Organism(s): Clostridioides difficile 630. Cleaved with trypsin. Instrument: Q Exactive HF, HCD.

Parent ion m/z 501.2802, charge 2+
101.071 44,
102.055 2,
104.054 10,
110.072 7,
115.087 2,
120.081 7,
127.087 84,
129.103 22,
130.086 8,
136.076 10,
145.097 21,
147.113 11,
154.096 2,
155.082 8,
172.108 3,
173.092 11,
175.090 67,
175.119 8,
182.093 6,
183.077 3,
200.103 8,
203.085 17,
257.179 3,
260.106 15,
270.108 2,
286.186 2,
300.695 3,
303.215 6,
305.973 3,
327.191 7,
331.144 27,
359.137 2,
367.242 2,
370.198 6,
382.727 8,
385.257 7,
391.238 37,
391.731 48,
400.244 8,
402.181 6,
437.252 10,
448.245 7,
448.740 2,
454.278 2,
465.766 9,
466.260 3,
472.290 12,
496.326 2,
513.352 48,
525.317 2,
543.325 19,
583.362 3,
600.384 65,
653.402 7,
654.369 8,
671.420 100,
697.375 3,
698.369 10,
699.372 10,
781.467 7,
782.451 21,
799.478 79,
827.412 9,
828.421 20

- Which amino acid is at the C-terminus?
  K = lysine.

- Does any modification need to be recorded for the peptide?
  Negative.

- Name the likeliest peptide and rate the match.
  AMQASPIRK (confidence 99%)

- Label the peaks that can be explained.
  101.071,imm(Q)
104.054,imm(M)
129.103,y1-H2O
130.086,y1-NH3
147.113,y1
172.108,internal QA-CO
175.090,a2
200.103,internal QA
203.085,b2
257.179,y4++
260.106,internal MQ
286.186,y2-NH3
300.695,y5++
303.215,y2
331.144,b3
391.238,y7-H2O++
391.731,y7-NH3++
400.244,y7++
402.181,b4
454.278,internal SPIR
465.766,y8++
496.326,y4-NH3
513.352,y4
583.362,y5-NH3
600.384,y5
671.420,y6
781.467,y7-H2O
782.451,y7-NH3
799.478,y7

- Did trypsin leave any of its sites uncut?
  1 in total, after R8.

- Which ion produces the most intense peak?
  At m/z 671.420 the ion is y6, which denotes the last 6 residues (ASPIRK), charge 1+.

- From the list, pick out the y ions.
  y1, y2, y4, y5, y6, y7 and y8.